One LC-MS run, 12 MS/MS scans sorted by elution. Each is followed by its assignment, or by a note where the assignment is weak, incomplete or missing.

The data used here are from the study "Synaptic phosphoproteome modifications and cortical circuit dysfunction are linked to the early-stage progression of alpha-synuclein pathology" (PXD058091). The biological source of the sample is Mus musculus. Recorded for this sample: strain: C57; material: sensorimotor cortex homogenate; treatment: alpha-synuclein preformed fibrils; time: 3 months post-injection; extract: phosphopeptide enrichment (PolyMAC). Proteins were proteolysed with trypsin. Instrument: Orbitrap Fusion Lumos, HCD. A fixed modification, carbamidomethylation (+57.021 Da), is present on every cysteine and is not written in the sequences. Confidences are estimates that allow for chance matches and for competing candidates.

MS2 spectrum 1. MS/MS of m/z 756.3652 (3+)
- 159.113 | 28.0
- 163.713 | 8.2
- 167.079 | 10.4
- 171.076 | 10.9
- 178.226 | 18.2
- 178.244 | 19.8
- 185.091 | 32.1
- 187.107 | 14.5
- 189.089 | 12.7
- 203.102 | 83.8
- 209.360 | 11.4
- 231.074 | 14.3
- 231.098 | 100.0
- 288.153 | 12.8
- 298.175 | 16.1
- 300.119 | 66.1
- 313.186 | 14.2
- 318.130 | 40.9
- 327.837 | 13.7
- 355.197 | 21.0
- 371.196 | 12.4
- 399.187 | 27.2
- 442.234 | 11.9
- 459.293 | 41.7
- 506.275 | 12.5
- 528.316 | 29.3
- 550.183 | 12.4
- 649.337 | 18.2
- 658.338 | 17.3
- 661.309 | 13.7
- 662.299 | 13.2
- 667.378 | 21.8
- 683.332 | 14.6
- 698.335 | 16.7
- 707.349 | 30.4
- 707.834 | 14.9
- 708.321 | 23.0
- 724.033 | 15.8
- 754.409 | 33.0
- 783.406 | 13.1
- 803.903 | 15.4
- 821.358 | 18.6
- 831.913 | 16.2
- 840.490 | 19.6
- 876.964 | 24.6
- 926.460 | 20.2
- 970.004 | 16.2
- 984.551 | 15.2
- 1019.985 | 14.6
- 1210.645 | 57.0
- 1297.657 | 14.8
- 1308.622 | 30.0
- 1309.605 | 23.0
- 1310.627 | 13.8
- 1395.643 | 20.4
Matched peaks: 459.293 (y4+); 1308.622 (y12+); 1395.643 (y13+ +S); 698.335 (y13++); 831.913 (y16++ +GPL); 231.098 (b2+ +TE); 318.130 (b3+ +S); 662.299 (b7+); 528.316 (y5-H3PO4+); 840.490 (y8-H3PO4+); 984.551 (y10-H3PO4+); 1210.645 (y12-H3PO4+); 649.337 (y13-H3PO4++); 754.409 (y15-H3PO4++); 876.964 (y18-H3PO4++); 970.004 (y20-H3PO4++); 300.119 (b3-H2O+); 399.187 (b4-H2O+); 203.102 (a2+); 159.113 (internal SV-CO); 171.076 (internal TS-H2O); 185.091 (internal SP); 187.107 (internal SV); 189.089 (internal TS); 288.153 (internal SVT); 298.175 (internal PLS); 313.186 (internal PSK); 355.197 (internal SGPL)
Proposed peptide: TESVTSGPLSPEGSPSKS[+79.9663]PSKK (confidence 95%)
Modified residues: phosphorylation on S18
Matched intensity: 66%

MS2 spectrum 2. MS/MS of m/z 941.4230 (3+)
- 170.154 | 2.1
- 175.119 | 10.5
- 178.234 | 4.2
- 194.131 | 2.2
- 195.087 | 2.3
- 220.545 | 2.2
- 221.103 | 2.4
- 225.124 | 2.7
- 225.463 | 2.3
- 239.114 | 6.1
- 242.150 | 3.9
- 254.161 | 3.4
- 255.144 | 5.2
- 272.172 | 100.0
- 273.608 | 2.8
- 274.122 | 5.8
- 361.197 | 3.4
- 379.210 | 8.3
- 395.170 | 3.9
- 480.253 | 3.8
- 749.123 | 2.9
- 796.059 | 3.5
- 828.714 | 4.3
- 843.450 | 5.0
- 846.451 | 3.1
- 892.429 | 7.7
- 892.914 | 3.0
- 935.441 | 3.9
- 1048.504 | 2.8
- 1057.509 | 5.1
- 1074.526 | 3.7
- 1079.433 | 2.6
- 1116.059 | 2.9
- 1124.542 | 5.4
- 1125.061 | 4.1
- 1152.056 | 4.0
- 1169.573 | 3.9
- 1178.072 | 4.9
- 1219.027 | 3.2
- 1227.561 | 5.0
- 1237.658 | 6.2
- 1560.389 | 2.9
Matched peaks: 175.119 (y1+ +R); 272.172 (y2+ +P); 242.150 (b2+ +LQ); 379.210 (b3+ +H); 480.253 (b4+ +T); 892.914 (b17++); 254.161 (y2-H2O+); 255.144 (y2-NH3+); 1237.658 (y11-H3PO4+); 225.124 (b2-NH3+); 361.197 (b3-H2O+); 221.103 (internal HT-H2O); 239.114 (internal HT)
Proposed peptide: LQHTGPADDGATRS[+79.9663]PSIDS[+79.9663]IQKDPR (confidence 45%); else LQHTGPADDGATRS[+79.9663]PS[+79.9663]IDSIQKDPR (confidence 25%); else LQHTGPADDGAT[+79.9663]RSPSIDS[+79.9663]IQKDPR (confidence 5%)

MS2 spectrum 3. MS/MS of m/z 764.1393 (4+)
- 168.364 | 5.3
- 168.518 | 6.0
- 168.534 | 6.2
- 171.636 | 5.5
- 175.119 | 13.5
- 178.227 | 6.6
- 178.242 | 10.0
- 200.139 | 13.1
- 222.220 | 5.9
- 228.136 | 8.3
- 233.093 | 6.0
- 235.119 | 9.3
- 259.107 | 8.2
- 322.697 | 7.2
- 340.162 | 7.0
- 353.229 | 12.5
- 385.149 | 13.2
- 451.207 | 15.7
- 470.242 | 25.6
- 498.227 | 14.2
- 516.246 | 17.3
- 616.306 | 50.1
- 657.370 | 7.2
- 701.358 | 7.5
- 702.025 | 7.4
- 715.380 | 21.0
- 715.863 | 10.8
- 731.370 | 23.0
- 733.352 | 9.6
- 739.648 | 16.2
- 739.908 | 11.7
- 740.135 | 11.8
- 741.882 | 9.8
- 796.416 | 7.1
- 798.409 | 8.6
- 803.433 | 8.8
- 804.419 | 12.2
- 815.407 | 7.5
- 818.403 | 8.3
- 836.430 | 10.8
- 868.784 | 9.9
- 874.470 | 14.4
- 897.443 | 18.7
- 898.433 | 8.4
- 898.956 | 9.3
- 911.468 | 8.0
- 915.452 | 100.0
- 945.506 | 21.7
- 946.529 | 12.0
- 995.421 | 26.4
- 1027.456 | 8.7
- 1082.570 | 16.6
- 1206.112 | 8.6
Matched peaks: 175.119 (y1+ +R); 803.433 (y7+); 874.470 (y8+ +A); 945.506 (y9+ +A); 1082.570 (y10+ +H); 731.370 (y13++ +NQH); 898.956 (y16++ +HTP); 701.358 (y19+++ +PHA); 451.207 (b3+ +LRT[+79.9663]); 353.229 (b3-H3PO4+); 322.697 (b6-H3PO4++); 739.648 (p-H3PO4++++); 340.162 (internal PNQ)
Proposed peptide: LRT[+79.9663]PPPPLPHAHTPNQHHAASINSLNR (confidence 90%)
Modified residues: phosphorylation on T3
Matched intensity: 24%

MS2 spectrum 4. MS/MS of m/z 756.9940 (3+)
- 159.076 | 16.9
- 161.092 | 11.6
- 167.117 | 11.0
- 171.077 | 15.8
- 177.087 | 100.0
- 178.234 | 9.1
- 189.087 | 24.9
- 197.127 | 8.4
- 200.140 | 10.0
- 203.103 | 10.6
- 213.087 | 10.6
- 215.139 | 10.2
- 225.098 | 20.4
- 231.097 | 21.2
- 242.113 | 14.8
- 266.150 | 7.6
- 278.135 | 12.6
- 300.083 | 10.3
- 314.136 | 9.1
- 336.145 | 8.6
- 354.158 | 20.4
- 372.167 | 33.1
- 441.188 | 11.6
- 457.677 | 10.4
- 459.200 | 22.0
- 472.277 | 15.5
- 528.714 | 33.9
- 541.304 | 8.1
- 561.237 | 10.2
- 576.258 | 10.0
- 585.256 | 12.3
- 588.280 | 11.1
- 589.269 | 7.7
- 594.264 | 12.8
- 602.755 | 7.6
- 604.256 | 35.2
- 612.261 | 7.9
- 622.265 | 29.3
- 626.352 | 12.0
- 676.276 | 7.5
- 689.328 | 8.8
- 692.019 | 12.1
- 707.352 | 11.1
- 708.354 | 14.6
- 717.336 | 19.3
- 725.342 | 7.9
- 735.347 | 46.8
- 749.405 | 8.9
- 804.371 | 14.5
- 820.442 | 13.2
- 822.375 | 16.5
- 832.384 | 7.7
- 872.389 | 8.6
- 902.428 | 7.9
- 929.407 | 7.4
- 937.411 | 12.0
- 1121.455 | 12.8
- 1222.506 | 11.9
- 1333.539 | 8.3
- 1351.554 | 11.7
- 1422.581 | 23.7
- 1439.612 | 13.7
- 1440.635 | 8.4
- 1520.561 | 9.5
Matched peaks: 177.087 (y2+ +SA); 278.135 (y3+ +T); 749.405 (y7+); 820.442 (y8+ +A); 372.167 (b3+ +FSH); 459.200 (b4+ +S); 622.265 (b5+ +Y); 735.347 (b6+ +L); 822.375 (b7+ +S); 937.411 (b8+ +D); 1520.561 (b13+); 159.076 (y2-H2O+); 354.158 (b3-H2O+); 441.188 (b4-H2O+); 604.256 (b5-H2O+); 717.336 (b6-H2O+); 804.371 (b7-H2O+); 1121.455 (b10-H3PO4+); 561.237 (b10-H3PO4++); 1222.506 (b11-H3PO4+); 1351.554 (b12-H3PO4+); 676.276 (b12-H3PO4++); 1422.581 (b13-H3PO4+); 832.384 (b15-H3PO4++); 594.264 (a5+); 707.352 (a6+); 161.092 (internal TS-CO); 171.077 (internal TS-H2O); 189.087 (internal TS); 197.127 (internal LT-H2O); 200.140 (internal AK); 203.103 (internal TE-CO); 213.087 (internal TE-H2O); 215.139 (internal LT); 225.098 (internal SH); 231.097 (internal TE); 472.277 (internal KLTE)
Proposed peptide: FSHSYLSDS[+79.9663]DTEAKLTETSA (confidence 80%); else FSHSYLSDSDT[+79.9663]EAKLTETSA (confidence 15%)

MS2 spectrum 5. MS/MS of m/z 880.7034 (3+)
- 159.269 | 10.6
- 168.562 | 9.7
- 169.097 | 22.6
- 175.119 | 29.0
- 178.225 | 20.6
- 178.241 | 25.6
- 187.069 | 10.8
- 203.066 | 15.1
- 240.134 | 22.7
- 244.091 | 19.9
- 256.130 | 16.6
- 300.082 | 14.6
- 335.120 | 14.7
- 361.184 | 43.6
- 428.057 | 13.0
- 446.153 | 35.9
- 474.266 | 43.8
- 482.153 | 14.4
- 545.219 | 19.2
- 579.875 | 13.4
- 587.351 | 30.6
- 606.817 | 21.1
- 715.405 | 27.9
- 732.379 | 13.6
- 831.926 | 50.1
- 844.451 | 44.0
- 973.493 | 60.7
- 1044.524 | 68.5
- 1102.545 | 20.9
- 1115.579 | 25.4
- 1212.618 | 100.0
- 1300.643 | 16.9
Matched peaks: 175.119 (y1+ +R); 361.184 (y3+ +GE); 474.266 (y4+ +L); 587.351 (y5+ +L); 715.405 (y6+ +Q); 844.451 (y7+ +E); 973.493 (y8+ +E); 1044.524 (y9+ +A); 1115.579 (y10+ +A); 1212.618 (y11+ +P); 606.817 (y11++); 203.066 (b2+ +DS); 446.153 (b4+ +DQ); 545.219 (b5+ +V); 300.082 (b3-H2O+); 169.097 (internal PA); 187.069 (internal GE); 240.134 (internal PAA); 244.091 (internal DQ)
Proposed peptide: DSDQVAQSDGEES[+79.9663]PAAEEQLLGER (confidence 70%); else DSDQVAQS[+79.9663]DGEESPAAEEQLLGER (confidence 30%)

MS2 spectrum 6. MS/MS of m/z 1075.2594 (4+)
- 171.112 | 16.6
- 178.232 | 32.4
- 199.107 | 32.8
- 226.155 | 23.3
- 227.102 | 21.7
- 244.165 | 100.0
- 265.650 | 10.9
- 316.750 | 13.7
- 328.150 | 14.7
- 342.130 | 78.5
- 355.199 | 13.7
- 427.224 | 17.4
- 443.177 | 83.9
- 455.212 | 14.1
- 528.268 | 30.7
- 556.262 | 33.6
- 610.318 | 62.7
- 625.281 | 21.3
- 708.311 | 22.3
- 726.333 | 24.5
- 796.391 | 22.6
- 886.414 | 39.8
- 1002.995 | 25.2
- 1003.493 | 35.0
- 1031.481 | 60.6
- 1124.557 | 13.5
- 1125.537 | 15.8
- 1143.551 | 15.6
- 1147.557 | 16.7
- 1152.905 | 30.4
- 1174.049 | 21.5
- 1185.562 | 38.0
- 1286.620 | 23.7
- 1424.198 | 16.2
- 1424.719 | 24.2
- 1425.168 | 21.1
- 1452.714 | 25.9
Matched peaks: 244.165 (y2+ +PK); 886.414 (y8+); 1452.714 (y13+); 1185.562 (y32+++); 199.107 (b2+ +TP); 328.150 (b3+ +E); 443.177 (b4+ +D); 556.262 (b5+ +I); 1125.537 (b21++); 226.155 (y2-H2O+); 355.199 (y3-H2O+); 1124.557 (y21-H3PO4++); 1424.198 (y26-H3PO4++); 625.281 (b6-H2O+); 726.333 (b7-H2O+); 171.112 (a2+); 528.268 (a5+); 227.102 (internal PE); 342.130 (internal PED); 455.212 (internal PEDI); 610.318 (internal PPEGTK)
Proposed peptide: TPEDISTPPEGTKPCLQTPVTSERGS[+79.9663]PIVQEPEEASEPK (confidence 60%); else TPEDISTPPEGTKPCLQTPVTS[+79.9663]ERGSPIVQEPEEASEPK (confidence 15%); else TPEDISTPPEGTKPCLQTPVT[+79.9663]SERGSPIVQEPEEASEPK (confidence 10%); else TPEDISTPPEGTKPCLQT[+79.9663]PVTSERGSPIVQEPEEASEPK (confidence 5%)

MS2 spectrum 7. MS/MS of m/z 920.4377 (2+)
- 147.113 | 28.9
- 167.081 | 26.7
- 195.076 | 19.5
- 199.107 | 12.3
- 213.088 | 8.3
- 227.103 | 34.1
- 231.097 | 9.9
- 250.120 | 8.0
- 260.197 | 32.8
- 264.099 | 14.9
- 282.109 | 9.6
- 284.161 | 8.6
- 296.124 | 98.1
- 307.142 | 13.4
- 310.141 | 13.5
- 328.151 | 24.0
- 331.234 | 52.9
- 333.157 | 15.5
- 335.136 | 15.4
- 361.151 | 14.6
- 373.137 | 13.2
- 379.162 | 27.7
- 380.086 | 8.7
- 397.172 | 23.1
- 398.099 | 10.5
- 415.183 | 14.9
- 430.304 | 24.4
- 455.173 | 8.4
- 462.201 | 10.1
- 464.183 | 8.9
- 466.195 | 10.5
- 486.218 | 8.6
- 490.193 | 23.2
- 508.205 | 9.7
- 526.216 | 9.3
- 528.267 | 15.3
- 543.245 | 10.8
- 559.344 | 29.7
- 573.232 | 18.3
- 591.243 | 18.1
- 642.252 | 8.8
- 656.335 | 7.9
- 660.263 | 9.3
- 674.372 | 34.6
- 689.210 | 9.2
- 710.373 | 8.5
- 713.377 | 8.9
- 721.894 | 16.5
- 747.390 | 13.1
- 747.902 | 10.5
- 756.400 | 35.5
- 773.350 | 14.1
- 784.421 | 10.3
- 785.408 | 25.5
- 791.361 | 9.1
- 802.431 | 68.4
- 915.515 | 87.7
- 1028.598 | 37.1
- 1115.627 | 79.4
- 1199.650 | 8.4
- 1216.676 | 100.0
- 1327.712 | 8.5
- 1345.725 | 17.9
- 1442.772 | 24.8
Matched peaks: 147.113 (y1+ +K); 260.197 (y2+ +L); 331.234 (y3+ +A); 430.304 (y4+ +V); 559.344 (y5+ +E); 674.372 (y6+ +D); 802.431 (y7+ +Q); 915.515 (y8+ +I); 1028.598 (y9+ +L); 1115.627 (y10+ +S); 1216.676 (y11+ +T); 1345.725 (y12+ +E); 1442.772 (y13+ +P); 721.894 (y13++); 231.097 (b2+ +ET); 398.099 (b3+ +S[+79.9663]); 784.421 (y7-H2O+); 785.408 (y7-NH3+); 1199.650 (y11-NH3+); 1327.712 (y12-H2O+); 713.377 (y13-NH3++); 756.400 (y14-H3PO4++); 213.088 (b2-H2O+); 380.086 (b3-H2O+); 397.172 (b4-H3PO4+); 526.216 (b5-H3PO4+); 199.107 (internal PE-CO); 227.103 (internal PE); 310.141 (internal PET-H2O); 328.151 (internal PET); 373.137 (internal QDE); 415.183 (internal PETS); 486.218 (internal IQDE); 528.267 (internal PETSL)
Proposed peptide: ETS[+79.9663]PETSLIQDEVALK (confidence 99%)
Modified residues: phosphorylation on S3
Matched intensity: 66%

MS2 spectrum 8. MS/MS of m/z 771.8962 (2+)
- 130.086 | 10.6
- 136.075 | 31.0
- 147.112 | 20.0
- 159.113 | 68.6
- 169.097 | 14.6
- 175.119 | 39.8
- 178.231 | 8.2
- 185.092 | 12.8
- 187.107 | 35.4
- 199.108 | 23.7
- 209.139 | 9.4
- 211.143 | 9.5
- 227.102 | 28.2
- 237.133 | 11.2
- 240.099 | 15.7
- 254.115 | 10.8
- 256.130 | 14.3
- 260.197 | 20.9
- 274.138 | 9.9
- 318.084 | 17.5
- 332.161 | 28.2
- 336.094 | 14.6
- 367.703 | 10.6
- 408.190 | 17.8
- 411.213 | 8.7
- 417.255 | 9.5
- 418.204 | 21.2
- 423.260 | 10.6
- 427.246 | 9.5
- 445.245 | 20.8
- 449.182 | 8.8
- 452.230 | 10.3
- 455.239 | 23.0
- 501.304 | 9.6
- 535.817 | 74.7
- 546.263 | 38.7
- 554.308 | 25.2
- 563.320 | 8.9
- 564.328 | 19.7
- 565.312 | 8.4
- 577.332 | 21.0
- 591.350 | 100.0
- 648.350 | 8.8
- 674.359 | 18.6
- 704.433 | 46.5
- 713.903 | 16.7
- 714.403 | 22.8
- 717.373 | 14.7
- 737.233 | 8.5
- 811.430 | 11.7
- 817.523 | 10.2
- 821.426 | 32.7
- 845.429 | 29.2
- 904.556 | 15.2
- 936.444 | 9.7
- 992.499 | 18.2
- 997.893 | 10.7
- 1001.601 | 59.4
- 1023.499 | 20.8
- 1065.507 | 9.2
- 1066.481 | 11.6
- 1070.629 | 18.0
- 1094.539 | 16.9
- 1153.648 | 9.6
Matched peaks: 147.112 (y1+ +K); 260.197 (y2+ +L); 423.260 (y3+ +Y); 591.350 (y5+ +PA); 704.433 (y6+ +L); 817.523 (y7+ +I); 904.556 (y8+ +S); 1001.601 (y9+ +P); 501.304 (y9++); 187.107 (b2+ +SV); 274.138 (b3+ +S); 130.086 (y1-NH3+); 1070.629 (y10-H3PO4+); 535.817 (y10-H3PO4++); 169.097 (b2-H2O+); 256.130 (b3-H2O+); 159.113 (a2+); 185.092 (internal PS); 211.143 (internal LP); 332.161 (internal PAY); 445.245 (internal LPAY); 136.075 (imm(Y))
Proposed peptide: SVSTS[+79.9663]PSILPAYLK (confidence 98%)
Modified residues: phosphorylation on S5
Matched intensity: 48%

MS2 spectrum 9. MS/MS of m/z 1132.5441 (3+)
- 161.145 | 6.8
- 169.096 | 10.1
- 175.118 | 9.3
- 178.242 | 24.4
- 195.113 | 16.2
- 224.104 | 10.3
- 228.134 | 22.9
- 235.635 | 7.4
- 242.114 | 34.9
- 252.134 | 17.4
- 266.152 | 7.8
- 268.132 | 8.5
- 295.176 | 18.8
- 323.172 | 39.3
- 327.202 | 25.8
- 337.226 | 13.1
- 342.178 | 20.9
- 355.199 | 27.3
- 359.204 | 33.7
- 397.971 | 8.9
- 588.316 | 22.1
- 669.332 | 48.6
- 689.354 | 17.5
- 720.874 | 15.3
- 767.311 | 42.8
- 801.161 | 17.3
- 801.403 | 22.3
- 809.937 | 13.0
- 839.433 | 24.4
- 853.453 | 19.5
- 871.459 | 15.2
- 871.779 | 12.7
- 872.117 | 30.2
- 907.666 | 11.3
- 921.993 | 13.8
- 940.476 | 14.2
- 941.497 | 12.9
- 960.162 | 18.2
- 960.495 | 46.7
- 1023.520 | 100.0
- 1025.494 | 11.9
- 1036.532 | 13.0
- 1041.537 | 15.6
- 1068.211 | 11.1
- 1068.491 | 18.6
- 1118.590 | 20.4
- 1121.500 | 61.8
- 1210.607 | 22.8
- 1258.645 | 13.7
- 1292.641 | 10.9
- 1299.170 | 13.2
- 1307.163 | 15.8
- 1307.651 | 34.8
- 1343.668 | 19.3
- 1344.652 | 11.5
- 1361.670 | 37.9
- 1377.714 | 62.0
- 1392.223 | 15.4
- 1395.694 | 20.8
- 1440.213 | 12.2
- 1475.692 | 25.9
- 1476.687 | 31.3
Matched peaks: 175.118 (y1+ +R); 359.204 (y3+ +PS); 767.311 (y7+); 1121.500 (y11+); 1475.692 (y15+); 228.134 (b2+ +LN); 342.178 (b3+ +N); 1118.590 (b11+); 1292.641 (b13+ +SS); 669.332 (y7-H3PO4+); 839.433 (y9-H3PO4+); 1023.520 (y11-H3PO4+); 1377.714 (y15-H3PO4+); 689.354 (y15-H3PO4++); 871.459 (y19-H3PO4++); 1361.670 (b14-H3PO4+); 960.495 (b20-H3PO4++); 169.096 (internal PA); 195.113 (internal PP); 224.104 (internal PSG-H2O); 242.114 (internal PSG); 252.134 (internal PPG); 355.199 (internal GLPS); 1476.687 (y15+ isotope)
Proposed peptide: LNNLSPASHLASSS[+79.9663]PPPGLPSGLPSGLPSGS[+79.9663]PSR (confidence 40%); else LNNLS[+79.9663]PASHLASSSPPPGLPSGLPSGLPSGS[+79.9663]PSR (confidence 15%); else LNNLSPASHLASSS[+79.9663]PPPGLPSGLPSGLPS[+79.9663]GSPSR (confidence 10%); else LNNLSPASHLAS[+79.9663]SSPPPGLPSGLPSGLPSGS[+79.9663]PSR (confidence 10%)

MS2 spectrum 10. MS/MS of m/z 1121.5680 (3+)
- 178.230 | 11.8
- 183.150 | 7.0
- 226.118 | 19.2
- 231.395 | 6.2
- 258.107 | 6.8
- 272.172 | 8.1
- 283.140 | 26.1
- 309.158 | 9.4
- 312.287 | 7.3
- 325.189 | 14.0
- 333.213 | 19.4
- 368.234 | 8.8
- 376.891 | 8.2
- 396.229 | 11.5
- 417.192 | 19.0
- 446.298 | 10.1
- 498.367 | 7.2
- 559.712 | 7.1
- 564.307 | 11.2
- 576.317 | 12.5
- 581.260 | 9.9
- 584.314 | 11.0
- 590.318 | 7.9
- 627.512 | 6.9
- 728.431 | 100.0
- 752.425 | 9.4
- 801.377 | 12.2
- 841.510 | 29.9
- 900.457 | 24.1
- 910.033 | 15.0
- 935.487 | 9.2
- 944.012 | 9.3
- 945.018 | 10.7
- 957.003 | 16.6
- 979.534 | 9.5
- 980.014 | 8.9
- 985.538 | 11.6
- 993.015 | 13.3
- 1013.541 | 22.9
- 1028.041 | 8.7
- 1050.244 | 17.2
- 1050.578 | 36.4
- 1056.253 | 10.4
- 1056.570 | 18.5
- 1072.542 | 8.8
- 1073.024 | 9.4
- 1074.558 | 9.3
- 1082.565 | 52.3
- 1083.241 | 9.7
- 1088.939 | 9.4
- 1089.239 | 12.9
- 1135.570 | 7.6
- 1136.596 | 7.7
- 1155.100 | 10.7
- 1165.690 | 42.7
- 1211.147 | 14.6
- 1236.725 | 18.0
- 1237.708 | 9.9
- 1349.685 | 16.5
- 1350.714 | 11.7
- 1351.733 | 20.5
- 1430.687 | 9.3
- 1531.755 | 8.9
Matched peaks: 333.213 (y3+ +SVK); 446.298 (y4+ +L); 728.431 (y7+ +PGQ); 841.510 (y8+ +L); 1165.690 (y11+ +PQV); 1236.725 (y12+ +A); 1351.733 (y13+ +D); 993.015 (y19++); 417.192 (b3+ +MER); 801.377 (b7+); 900.457 (b8+ +V); 1013.541 (b9+ +I); 1082.565 (b10-H3PO4+); 590.318 (b11-H3PO4++); 226.118 (internal PQ); 283.140 (internal PGQ); 325.189 (internal PQV)
Proposed peptide: MERPSISVIS[+79.9663]PTS[+79.9663]PGALKDAPQVLPGQLSVK (confidence 80%); else MERPSISVIS[+79.9663]PT[+79.9663]SPGALKDAPQVLPGQLSVK (confidence 5%)

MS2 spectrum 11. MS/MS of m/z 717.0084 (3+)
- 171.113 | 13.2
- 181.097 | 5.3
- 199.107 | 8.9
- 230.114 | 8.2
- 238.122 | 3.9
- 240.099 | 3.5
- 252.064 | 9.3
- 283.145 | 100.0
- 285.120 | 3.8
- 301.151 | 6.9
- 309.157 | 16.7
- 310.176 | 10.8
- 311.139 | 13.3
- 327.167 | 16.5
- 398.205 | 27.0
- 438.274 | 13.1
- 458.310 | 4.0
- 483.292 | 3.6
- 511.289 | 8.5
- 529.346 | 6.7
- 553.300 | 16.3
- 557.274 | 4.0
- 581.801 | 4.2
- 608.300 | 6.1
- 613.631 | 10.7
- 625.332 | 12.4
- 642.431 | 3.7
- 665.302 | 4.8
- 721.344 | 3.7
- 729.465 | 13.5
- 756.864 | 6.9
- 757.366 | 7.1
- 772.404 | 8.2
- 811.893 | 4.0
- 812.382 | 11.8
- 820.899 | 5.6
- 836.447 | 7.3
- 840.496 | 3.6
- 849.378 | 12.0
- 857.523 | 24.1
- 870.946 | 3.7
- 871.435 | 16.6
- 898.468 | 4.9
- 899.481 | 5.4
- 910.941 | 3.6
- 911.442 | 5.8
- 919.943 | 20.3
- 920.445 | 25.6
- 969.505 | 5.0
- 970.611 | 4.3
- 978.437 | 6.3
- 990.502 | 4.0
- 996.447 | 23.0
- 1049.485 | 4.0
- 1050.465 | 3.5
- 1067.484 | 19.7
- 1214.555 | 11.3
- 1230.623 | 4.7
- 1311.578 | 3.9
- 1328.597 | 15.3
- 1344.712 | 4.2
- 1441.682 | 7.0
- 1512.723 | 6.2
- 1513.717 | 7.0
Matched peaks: 438.274 (b4+)
Proposed peptide: NLLPGSHGMGLTQADTTS[+79.9663]LR (confidence 20%); else NLLPGSHGMGLTQADT[+79.9663]TSLR (confidence 15%); else ALCT[+79.9663]GEKGFGFKNSIFHR (confidence 15%); else NLLPGSHGMGLT[+79.9663]QADTTSLR (confidence 15%)
Likely co-fragmented peptide: QYKPVVYSNTIQSLAAIVR, 3+, precursor 717.41. Ions: 458.310 (y4+); 529.346 (y5+); 642.431 (y6+); 729.465 (y7+); 857.523 (y8+); 970.611 (y9+)

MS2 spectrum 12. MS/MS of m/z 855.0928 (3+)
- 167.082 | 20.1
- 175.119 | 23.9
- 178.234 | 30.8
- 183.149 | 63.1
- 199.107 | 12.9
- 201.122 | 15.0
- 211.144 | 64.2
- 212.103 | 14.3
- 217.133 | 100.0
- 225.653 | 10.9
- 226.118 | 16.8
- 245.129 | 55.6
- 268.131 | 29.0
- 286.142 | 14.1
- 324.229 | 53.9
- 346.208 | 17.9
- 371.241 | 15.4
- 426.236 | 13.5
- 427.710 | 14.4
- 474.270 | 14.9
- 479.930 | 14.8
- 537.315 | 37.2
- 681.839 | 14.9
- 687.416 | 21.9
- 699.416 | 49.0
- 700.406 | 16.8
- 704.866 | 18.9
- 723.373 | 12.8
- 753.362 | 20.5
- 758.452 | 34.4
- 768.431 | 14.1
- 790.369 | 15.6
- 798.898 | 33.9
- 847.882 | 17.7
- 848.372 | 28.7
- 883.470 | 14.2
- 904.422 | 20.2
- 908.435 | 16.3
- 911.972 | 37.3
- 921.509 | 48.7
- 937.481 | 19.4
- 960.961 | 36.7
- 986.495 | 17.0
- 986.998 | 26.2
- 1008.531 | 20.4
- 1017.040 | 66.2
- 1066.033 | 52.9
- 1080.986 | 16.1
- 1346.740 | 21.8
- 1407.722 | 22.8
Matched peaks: 346.208 (y3+ +QAK); 474.270 (y4+ +Q); 699.416 (y6+ +PK); 847.882 (y14++); 904.422 (y15++ +L); 960.961 (y16++ +L); 1066.033 (y18++ +PI); 286.142 (b3+ +TSP); 201.122 (y2-NH3+); 768.431 (y7-H3PO4+); 883.470 (y8-H3PO4+); 681.839 (y12-H3PO4++); 798.898 (y14-H3PO4++); 911.972 (y16-H3PO4++); 1017.040 (y18-H3PO4++); 268.131 (b3-H2O+); 324.229 (internal PIL)
Proposed peptide: TSPFPILLSFENHVDS[+79.9663]PKQQAK (confidence 99%)
Modified residues: phosphorylation on S16
Matched intensity: 36%